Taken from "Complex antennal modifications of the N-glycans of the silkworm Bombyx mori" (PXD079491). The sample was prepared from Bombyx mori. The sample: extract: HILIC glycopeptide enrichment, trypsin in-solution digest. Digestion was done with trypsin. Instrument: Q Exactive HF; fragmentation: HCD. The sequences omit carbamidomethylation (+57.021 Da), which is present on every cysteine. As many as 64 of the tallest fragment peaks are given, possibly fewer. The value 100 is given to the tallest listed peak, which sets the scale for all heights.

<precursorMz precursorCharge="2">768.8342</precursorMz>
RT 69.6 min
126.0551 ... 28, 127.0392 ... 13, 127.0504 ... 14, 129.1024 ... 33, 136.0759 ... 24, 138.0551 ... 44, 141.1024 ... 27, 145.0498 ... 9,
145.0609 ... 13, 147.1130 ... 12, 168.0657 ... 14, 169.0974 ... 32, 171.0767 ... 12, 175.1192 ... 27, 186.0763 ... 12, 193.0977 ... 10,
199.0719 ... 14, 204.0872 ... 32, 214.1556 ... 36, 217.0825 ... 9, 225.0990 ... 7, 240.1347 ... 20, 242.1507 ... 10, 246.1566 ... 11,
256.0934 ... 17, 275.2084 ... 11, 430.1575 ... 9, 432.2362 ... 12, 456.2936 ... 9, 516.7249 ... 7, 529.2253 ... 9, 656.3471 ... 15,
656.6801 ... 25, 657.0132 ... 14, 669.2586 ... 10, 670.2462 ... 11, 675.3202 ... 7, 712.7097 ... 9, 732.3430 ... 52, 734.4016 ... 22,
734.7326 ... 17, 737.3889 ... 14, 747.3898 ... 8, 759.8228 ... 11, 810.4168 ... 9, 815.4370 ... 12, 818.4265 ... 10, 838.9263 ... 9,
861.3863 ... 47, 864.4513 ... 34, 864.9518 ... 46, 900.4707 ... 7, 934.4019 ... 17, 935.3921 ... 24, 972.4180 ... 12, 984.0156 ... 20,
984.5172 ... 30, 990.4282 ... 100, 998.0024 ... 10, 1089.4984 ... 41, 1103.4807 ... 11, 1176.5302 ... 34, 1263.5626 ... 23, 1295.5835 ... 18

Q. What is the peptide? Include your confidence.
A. GSESSVEEGNEWAR 99%

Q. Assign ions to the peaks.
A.
175.1192: y1
246.1566: y2
432.2362: y3
675.3202: y5
732.3430: y6
861.3863: y7
990.4282: y8
1089.4984: y9
1176.5302: y10
1263.5626: y11
145.0609: b2
972.4180: y8-H2O
127.0504: b2-H2O
256.0934: b3-H2O
430.1575: b5-H2O
529.2253: b6-H2O
759.8228: prec-H2O(2+)

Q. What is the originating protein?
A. Clathrin light chain (A0A8R1WHL9), residues 156 to 169; it is shared, with other genes numbering 1.

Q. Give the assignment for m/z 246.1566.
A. Identity of m/z 246.1566: y2 - the last 2 residues (AR), charge 1+.

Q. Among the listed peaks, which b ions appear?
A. b2.